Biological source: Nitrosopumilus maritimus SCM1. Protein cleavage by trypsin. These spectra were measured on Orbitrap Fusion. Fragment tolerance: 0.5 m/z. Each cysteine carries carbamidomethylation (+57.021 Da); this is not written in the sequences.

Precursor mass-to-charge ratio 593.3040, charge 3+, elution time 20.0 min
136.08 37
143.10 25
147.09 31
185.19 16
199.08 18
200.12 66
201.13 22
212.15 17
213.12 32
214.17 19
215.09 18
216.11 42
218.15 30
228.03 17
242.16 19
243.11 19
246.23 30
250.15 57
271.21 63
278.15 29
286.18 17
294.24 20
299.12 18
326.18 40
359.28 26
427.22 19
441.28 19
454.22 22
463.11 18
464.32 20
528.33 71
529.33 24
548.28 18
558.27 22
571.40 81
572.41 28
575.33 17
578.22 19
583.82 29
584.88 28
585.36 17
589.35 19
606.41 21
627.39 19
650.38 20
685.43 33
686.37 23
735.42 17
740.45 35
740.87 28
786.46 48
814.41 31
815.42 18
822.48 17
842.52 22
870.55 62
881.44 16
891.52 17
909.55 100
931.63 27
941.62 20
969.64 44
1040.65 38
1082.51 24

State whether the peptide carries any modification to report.
No.

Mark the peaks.
y2 at 246.23, y3 at 359.28, y5 at 571.40, y5²⁺ at 286.18, y6 at 685.43, y7 at 786.46, b2 at 216.11, b5 at 606.41, b6 at 735.42, b5-NH3 at 589.35, Imm-Y at 136.08, y5+i at 572.41

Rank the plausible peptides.
SKYNLEEQTNPDLKV (prob. 0.99)

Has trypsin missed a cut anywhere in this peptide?
Missed sites: 2, after K2 and K14.

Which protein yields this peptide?
Precorrin-3B C17-methyltransferase (Nmar_1752, A9A2X1), residues 250 to 264.

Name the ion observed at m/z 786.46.
m/z 786.46 represents y7, namely the last 7 residues (TNPDLKV), charge 1+.

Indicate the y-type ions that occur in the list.
y2, y3, y5, y6 and y7.